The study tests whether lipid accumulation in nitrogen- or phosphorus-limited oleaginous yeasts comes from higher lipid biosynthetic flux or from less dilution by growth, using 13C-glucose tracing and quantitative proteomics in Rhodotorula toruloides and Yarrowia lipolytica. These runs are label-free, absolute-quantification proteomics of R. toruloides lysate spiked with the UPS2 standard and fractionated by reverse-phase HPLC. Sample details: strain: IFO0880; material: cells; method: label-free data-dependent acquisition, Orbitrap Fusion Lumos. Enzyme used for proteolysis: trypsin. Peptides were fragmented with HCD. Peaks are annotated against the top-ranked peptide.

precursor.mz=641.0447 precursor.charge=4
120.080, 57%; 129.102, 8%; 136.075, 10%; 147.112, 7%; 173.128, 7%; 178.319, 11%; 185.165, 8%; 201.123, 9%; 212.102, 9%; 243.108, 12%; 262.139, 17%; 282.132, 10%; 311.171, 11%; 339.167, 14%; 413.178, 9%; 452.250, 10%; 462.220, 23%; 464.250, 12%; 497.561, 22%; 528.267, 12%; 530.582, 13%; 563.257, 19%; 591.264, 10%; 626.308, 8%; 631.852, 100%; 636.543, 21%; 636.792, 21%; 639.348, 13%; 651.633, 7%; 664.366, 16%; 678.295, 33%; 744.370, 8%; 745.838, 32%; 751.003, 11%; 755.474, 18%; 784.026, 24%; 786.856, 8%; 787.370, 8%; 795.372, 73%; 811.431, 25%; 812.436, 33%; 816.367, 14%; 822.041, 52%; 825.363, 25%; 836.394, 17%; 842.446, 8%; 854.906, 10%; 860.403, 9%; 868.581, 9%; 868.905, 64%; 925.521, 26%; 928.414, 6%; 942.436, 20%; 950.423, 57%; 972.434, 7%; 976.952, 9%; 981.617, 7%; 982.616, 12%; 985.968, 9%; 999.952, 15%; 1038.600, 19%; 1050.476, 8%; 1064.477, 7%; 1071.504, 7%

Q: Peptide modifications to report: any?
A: Yep: N-ethylmaleimide on C7.

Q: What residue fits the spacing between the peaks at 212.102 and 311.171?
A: The observed gap, 99.069, agrees with the residue mass of valine (V), 99.068.

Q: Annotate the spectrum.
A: 147.11: y1 +K, 262.14: y2 +D, 462.22: y4 +AE, 591.26: y5 +E, 678.30: y6 +S, 825.36: y7 +F, 972.43: y8 +F, 1071.50: y9 +V, 836.39: y14^2+, 950.42: y15^2+ +C[Nethylmaleimide], 999.95: y16^2+ +V, 751.00: y18^3+ +DH, 784.03: y19^3+ +V, 822.04: y20^3+ +N, 212.10: b2 +PN, 311.17: b3 +V, 563.26: b5 +DH, 282.13: b5^2+, 745.84: b12^2+, 497.56: b12^3+, 795.37: b13^2+ +V, 530.58: b13^3+, 868.91: b14^2+ +F, 942.44: b15^2+ +F, 1050.48: b17^2+ +SE, 129.10: y1-18, 786.86: b13-17^2+, 976.95: b16-18^2+, 636.54: precursor-18^4+, 636.79: precursor-17^4+, 120.08: immonium F

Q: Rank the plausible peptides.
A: PNVDHVC[Nethylmaleimide]TDRLDVFFSEAEDK - 99%

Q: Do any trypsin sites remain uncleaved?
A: Uncut after R10; total 1.

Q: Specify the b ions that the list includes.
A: b2, b3, b5, b12, b13, b14, b15 and b17.